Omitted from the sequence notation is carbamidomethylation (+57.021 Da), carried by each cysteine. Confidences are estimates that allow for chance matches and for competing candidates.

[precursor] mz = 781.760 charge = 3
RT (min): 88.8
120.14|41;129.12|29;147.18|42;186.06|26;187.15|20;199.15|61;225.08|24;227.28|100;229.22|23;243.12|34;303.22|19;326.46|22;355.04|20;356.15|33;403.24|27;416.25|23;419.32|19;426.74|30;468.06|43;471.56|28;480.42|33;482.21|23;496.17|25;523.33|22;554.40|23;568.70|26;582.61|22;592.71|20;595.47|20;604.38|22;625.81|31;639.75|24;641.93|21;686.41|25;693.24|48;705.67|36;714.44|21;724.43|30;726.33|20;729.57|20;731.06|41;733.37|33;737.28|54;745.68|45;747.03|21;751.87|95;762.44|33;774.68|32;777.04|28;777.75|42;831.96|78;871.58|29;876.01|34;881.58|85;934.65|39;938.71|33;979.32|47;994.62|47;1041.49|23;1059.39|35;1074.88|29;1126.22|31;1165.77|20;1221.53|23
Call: LLELLVCPLTKEPLEYDAAR (0.99)
Modified residues: only the fixed ones; Chemical formula: C106H175N25O32S; Intensity explained: 37%; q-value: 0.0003; Taxon: Methylorubrum extorquens
Labelled peaks: 227.28 is b2+, 751.87 is y13++, 881.58 is y15++, 831.96 is y14++, 199.15 is a2+, 994.62 is y17++, 468.06 is y8++, 934.65 is y8+, 705.67 is b12++, 1059.39 is y18++, 356.15 is b3+, 625.81 is y16+++, 724.43 is y6+, 229.22 is y2-NH3+, 582.61 is b5+, 595.47 is y5+, 419.32 is y7++

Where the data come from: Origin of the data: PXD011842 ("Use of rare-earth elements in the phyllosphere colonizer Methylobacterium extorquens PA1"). The biological source of the sample is Methylorubrum extorquens PA1. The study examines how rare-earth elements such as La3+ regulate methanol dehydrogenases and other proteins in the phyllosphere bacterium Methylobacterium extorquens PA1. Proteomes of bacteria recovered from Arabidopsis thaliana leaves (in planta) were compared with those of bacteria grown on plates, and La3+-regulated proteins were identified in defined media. Recorded for this sample: strain: PA1; material: bacterial cells. Protease for the digest: trypsin. Spectra were recorded on Orbitrap Fusion using HCD fragmentation. Fragment m/z values are accurate only to about 0.5.